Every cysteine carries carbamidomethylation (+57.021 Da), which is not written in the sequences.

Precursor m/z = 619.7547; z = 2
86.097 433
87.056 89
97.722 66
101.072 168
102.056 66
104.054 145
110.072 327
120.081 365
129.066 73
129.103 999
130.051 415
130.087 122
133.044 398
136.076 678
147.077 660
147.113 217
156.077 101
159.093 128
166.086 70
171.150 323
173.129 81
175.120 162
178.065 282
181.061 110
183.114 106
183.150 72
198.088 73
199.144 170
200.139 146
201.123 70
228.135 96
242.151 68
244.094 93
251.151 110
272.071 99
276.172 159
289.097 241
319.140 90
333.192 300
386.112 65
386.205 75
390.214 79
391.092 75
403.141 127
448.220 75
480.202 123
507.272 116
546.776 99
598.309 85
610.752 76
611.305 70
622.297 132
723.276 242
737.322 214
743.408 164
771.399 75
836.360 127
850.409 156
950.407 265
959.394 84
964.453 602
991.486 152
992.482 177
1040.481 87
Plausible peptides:
1. CQNICDDWK [high]
Share of listed intensity explained: 36% | Bond coverage: 6 of 8 | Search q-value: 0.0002 | Residues the ladder does not order: C1-Q2, C5-D6
Labelled peaks:
y1: 147.113
y2: 333.192
y3: 448.220
y5: 723.276
y6: 836.360
y7: 950.407
b2: 289.097
b3: 403.141
y1-H2O: 129.103
y1-NH3: 130.087
b2-NH3: 272.071
b3-NH3: 386.112
a1: 133.044
prec-H2O^2+: 610.752
internal CDD: 391.092
L/I immonium: 86.097
N immonium: 87.056
Q immonium: 101.072
W immonium: 159.093

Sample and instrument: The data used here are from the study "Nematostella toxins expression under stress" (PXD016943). The material is from Nematostella vectensis. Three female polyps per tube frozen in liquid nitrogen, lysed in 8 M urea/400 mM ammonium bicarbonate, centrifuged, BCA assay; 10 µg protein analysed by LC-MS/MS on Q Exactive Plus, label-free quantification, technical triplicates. Sample details: material: whole polyps (3 females pooled); strain: North Carolina population; treatment: control (20 °C, normal conditions). The sample was digested using trypsin. Fragmented by HCD.